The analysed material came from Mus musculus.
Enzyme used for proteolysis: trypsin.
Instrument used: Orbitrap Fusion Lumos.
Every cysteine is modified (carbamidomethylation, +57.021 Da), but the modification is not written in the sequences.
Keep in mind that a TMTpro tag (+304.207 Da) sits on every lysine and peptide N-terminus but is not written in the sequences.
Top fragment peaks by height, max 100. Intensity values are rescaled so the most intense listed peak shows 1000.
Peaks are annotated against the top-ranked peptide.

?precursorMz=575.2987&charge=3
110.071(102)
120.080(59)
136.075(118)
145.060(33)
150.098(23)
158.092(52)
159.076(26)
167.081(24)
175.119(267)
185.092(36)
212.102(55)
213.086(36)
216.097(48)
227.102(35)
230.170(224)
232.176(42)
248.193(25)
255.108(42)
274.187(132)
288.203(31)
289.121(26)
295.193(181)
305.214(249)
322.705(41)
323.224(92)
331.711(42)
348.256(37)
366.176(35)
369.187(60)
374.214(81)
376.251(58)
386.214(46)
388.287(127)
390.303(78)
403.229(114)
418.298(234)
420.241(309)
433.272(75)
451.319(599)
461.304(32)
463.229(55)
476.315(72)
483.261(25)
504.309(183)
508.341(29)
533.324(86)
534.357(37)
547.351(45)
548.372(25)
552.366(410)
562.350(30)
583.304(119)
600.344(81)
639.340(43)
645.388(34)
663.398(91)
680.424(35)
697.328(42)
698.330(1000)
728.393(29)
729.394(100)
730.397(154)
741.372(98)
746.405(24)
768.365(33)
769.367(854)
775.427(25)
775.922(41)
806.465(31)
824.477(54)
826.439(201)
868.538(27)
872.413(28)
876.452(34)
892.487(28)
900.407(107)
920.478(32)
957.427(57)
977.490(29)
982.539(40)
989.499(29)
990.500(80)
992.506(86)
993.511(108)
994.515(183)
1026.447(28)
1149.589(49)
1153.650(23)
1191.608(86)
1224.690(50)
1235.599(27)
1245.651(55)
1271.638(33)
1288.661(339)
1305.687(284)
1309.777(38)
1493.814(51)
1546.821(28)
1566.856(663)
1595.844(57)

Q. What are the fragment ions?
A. 698.330: b3, 769.367: b4, 451.319: y1, 552.366: y2, 420.241: b1, 305.214: cleaved tag, 583.304: b2, 136.075: immonium Y, 900.407: b5, 741.372: a4, 663.398: y3-NH3, 957.427: b6, 824.477: y5, 331.711: y3-H2O(2+), 534.357: y2-H2O, 680.424: y3, 806.465: y5-H2O, 872.413: a5, 1026.447: b7-H2O

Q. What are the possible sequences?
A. {"DYDAMGSQTK": "very high"}

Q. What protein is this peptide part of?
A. RuvB-like 2 (Ruvbl2, Q9WTM5), residues 214 to 223.

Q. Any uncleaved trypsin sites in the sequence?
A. There are none.

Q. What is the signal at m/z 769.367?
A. The identity of the m/z 769.367 peak is b4: the first 4 residues (DYDA), charge 1+.